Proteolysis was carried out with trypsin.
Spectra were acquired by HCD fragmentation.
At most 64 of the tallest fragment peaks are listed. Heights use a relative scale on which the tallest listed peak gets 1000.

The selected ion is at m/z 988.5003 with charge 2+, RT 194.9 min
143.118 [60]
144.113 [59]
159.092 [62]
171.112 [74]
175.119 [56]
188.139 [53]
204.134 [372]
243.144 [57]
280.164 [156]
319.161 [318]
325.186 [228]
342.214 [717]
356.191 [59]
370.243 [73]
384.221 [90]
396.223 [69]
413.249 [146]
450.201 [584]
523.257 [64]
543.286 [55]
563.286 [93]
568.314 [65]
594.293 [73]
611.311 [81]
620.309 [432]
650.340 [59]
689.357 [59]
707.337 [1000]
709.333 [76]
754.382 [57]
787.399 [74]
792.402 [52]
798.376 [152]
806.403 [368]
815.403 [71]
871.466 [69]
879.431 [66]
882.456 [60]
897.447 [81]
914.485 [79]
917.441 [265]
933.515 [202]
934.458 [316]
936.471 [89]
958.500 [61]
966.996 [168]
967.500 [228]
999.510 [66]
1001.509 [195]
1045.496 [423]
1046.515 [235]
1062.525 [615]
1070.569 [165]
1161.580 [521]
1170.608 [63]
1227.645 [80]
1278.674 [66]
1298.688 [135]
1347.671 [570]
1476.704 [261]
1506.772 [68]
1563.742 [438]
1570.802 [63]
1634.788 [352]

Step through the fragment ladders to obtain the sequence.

The precursor at m/z 988.5003, charge 2+, has a neutral mass of 1974.986 Da.

y ladder, read from the C-terminal end, beginning with water plus a proton (19.018):
y2 204.134: +185.116 = tentatively G + K, order unknown
y3 319.161: +115.027 = D
y4 450.201: +131.040 = M
y5 563.286: +113.085 = L/I
y6 620.309: +57.023 = G
y7 707.337: +87.028 = S
y8 806.403: +99.066 = V
y9 934.458: +128.055 = Q
y10 1062.525: +128.067 = Q
y11 1161.580: +99.055 = V
y12 1347.671: +186.091 = W
y13 1476.704: +129.033 = E
y14 1563.742: +87.038 = S
y15 1634.788: +71.046 = A
Last y ion to MH+: 341.21 = an unread stretch

In the b series, reading runs from the N-terminus and begins at a proton (1.007):
b(n) 342.214: +341.207 = an unread stretch
b(n) 413.249: +71.035 = A
b(n) 815.403: +402.154 = an unread stretch

Combined: <341.207>ASEWVQQVSGLMD<185.116>. These steps give only the mass of each gap. Leu and Ile weigh the same, so both are written L.

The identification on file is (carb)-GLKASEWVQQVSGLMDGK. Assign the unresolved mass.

The gap of 341.207 is (carb)-GLK, calculated 341.206.
The gap of 185.116 is GK, calculated 185.116.
The peptide's calculated mass is 1974.983 Da.

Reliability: 85%
Not ruled out: GLK(carb)ASEWVQQVSGLMDGK (prob. 15%)
Fragment annotation, assuming the first:
m/z 143.12: internal GL-CO
m/z 159.09: Imm-W
m/z 171.11: internal GL
m/z 204.13: y2+
m/z 319.16: y3+
m/z 325.19: b3-NH3+
m/z 342.21: b3+
m/z 356.19: internal VQQ
m/z 396.22: b4-NH3+
m/z 413.25: b4+
m/z 450.20: y4+
m/z 523.26: y10-NH3++
m/z 563.29: y5+
m/z 611.31: b6-H2O+
m/z 620.31: y6+
m/z 707.34: y7+
m/z 798.38: b7-NH3+
m/z 806.40: y8+
m/z 815.40: b7+
m/z 897.45: b8-NH3+
m/z 917.44: y9-NH3+
m/z 934.46: y9+
m/z 1045.50: y10-NH3+
m/z 1062.53: y10+
m/z 1161.58: y11+
m/z 1347.67: y12+
m/z 1476.70: y13+
m/z 1563.74: y14+
m/z 1634.79: y15+